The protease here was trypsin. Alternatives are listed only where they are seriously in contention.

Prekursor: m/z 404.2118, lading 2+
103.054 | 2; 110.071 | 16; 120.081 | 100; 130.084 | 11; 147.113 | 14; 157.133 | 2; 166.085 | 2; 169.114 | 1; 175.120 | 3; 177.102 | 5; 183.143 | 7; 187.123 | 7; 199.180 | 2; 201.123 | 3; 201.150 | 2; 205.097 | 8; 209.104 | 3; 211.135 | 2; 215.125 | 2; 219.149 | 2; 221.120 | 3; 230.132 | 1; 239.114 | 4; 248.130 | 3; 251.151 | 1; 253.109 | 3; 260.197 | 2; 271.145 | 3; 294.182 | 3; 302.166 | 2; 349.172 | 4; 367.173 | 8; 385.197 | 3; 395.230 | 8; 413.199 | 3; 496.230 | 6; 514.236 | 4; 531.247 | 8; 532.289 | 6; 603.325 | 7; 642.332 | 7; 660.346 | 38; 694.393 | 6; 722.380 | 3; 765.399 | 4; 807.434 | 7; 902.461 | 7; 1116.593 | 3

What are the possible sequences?
- FGAHTFK | high

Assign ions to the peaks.
imm. H	110.071
imm. F	120.081
y1-NH3	130.084
y1	147.113
a2	177.102
b2	205.097
int. AH	209.104
int. HT	239.114
y2	294.182
y5^2	302.166
int. GAHT	367.173
a4	385.197
y3	395.230
b4	413.199
b5-H2O	496.230
b5	514.236
y4	532.289
y5	603.325
y6-H2O	642.332
y6	660.346

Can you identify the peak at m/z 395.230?
m/z 395.230, ion y3, the last 3 residues (TFK), charge 1+.

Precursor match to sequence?
The expected m/z is 404.2110, making the error +1.9 ppm.

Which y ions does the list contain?
y1, y2, y3, y4, y5 and y6.

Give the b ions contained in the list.
b2, b4 and b5.